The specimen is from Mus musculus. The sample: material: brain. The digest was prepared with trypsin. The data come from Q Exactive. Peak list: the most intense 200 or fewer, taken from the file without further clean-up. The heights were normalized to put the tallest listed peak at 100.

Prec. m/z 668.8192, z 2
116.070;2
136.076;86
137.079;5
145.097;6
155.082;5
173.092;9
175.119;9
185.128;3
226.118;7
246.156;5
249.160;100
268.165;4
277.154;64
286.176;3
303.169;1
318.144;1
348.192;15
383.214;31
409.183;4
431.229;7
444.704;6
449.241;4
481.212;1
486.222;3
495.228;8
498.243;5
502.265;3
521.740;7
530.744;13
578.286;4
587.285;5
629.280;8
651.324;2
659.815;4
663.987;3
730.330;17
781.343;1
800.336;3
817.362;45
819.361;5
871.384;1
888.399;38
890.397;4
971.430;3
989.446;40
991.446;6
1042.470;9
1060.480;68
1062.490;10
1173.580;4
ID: YLATASTMDHAR 99%
Modified residues: none; Elemental formula: C56H89N17O19S; Calculated mass: 1335.6241 Da; Explained intensity: 94%; Bond coverage: 11 of 11; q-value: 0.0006; Measured neutral mass: 1335.624 Da; Order not shown by the fragments: none
Fragment ions:
- 249.160: a2
- 136.076: Imm-Y
- 1060.480: y10
- 277.154: b2
- 817.362: y7
- 989.446: y9
- 888.399: y8
- 383.214: y3
- 730.330: y6
- 348.192: b3
- 530.744: y10++
- 173.092: internal AT
- 175.119: y1
- 1042.470: y10-H2O
- 495.228: y9++
- 629.280: y5
- 431.229: b4-H2O
- 521.740: y10-H2O++
- 145.097: internal AT-CO
- 444.704: y8++
- 137.079: Imm-Y isotope
- 155.082: internal AT-H2O
- 246.156: y2
- 498.243: y4
- 587.285: y11++
- 268.165: internal LAT-H2O
- 409.183: y7++
- 449.241: b4
- 578.286: y11-H2O++
- 659.815: precursor-H2O++
- 1173.580: y11
- 185.128: internal LA
- 286.176: internal LAT
- 486.222: y9-H2O++
- 502.265: b5-H2O
- 800.336: y7-NH3
- 971.430: y9-H2O
- 481.212: y4-NH3
- 871.384: y8-NH3